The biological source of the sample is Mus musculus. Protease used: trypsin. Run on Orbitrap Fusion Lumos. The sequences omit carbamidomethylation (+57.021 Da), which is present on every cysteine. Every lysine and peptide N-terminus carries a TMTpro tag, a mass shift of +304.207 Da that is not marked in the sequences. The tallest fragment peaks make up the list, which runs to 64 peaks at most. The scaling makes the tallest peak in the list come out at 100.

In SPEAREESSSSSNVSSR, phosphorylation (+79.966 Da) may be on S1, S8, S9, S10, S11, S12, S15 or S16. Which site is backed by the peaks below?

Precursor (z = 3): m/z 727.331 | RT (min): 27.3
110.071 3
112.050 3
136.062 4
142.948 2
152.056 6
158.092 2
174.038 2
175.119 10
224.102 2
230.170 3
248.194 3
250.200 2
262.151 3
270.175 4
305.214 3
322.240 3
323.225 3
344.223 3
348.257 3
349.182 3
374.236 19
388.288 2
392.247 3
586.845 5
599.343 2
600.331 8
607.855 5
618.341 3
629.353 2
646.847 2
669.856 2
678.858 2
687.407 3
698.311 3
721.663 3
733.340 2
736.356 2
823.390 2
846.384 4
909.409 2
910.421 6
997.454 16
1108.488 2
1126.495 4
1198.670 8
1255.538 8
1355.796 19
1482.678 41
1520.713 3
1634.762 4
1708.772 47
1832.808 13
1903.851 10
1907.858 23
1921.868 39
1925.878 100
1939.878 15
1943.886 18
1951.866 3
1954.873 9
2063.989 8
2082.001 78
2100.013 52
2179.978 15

The site that agrees with y10 at 997.454, y14 at 1482.678 and y16 at 1708.772 is S1 and not S8. Ion(s) y10 at 997.454, y14 at 1482.678 and y16 at 1708.772: match for S1, no match for S9. Localization to S1 is in line with y10 at 997.454, y14 at 1482.678 and y16 at 1708.772; localization to S10 is not. Localized to S1: S[+79.9663]PEAREESSSSSNVSSR.

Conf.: very strong
Peaks accounted for:
158.092: y1-NH3
175.119: y1
262.151: y2
305.214: tag ion
349.182: y3
600.331: b3-H3PO4
698.311: b3
736.356: y7
823.390: y8
846.384: y16-NH3²⁺
910.421: y9
997.454: y10
1108.488: y11-H2O
1126.495: y11
1255.538: y12
1482.678: y14
1520.713: b12-H3PO4
1634.762: b13-H3PO4
1708.772: y16
2179.978: prec